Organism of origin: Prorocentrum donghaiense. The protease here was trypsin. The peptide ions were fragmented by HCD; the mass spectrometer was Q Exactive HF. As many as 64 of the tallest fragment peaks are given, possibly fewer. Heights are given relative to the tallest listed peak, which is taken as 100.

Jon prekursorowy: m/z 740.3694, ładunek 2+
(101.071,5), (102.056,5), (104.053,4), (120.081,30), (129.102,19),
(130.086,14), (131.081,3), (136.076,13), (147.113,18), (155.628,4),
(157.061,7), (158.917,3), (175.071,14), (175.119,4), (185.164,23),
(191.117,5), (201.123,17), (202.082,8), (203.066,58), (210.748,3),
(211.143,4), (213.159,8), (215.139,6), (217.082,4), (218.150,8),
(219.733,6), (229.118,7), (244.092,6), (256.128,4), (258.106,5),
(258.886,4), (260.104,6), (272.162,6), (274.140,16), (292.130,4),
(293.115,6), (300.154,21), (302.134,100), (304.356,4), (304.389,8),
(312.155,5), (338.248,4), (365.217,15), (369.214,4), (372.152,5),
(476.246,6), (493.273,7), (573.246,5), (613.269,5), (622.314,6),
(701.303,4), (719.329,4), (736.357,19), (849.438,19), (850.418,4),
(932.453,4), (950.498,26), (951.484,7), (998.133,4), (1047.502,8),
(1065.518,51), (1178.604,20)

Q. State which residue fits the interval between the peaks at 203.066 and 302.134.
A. The step is 99.068; valine (V) has residue mass 99.068 and matches it.

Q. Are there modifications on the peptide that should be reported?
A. No, there is none to report.

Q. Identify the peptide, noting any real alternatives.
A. SDVIDTINEQFAK (very strong)

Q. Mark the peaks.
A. imm. Q at 101.071, imm. E at 102.056, imm. F at 120.081, y1-H2O at 129.102, y1-NH3 at 130.086, y1 at 147.113, a2 at 175.071, VI-CO internal at 185.164, y2-NH3 at 201.123, b2 at 203.066, VI internal at 213.159, TI internal at 215.139, DT internal at 217.082, y2 at 218.150, ID internal at 229.118, NE internal at 244.092, EQ internal at 258.106, a3 at 274.140, b3 at 302.134, y3 at 365.217, NEQ internal at 372.152, y4-NH3 at 476.246, y4 at 493.273, y5 at 622.314, y6-NH3 at 719.329, y6 at 736.357, y7 at 849.438, y8 at 950.498, y9-H2O at 1047.502, y9 at 1065.518, y10 at 1178.604

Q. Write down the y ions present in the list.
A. y1, y2, y3, y4, y5, y6, y7, y8, y9 and y10.